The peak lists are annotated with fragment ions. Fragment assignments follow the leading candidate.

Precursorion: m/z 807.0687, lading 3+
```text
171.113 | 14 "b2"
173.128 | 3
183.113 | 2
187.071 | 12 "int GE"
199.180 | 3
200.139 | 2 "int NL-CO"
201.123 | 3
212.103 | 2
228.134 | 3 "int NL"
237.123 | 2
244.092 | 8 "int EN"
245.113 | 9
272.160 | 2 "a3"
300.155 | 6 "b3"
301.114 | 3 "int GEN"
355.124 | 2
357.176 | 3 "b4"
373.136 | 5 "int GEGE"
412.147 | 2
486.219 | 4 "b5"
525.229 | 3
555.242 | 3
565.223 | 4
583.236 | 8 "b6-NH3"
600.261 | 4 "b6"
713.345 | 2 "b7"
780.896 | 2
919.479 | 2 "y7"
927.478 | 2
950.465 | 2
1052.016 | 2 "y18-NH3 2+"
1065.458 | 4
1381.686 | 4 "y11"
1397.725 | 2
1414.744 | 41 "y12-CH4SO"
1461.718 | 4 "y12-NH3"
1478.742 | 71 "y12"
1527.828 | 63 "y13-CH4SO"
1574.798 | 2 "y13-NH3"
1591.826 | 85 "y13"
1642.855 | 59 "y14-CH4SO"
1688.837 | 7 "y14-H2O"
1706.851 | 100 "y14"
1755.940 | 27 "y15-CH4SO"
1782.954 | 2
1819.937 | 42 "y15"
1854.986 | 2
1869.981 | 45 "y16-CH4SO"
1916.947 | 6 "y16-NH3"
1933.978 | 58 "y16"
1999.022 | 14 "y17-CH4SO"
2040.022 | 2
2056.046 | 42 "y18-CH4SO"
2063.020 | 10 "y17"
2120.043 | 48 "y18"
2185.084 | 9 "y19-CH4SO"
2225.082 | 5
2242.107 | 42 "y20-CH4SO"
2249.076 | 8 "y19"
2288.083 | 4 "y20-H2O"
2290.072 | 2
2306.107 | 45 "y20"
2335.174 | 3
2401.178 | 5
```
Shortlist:
1. IGEGENLDLPYGLERAIQRM(+15.99)E (99%)
Modifications: oxidation on M20
Elemental formula: C103H167N29O36S
Calculated monoisotopic mass: 2418.1849 Da
Intensity explained: 93%
Cleavages seen: 11 of 20
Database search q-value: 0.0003
Taxon: Homo sapiens
Measured neutral mass: 2418.184 Da
Order taken from the database: Y11-E14, R15-E21

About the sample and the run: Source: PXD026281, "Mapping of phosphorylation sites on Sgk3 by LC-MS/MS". In terms of species, the sample is from Homo sapiens. Sample details: strain: HEK 293T cells (expression host); material: purified recombinant Sgk3 protein; extract: GluC digest. Proteins were proteolysed with Glu-C. Instrument of acquisition: Q Exactive. The peak lists were processed by MaxQuant, which moves fragments of known charge to their 1+ m/z.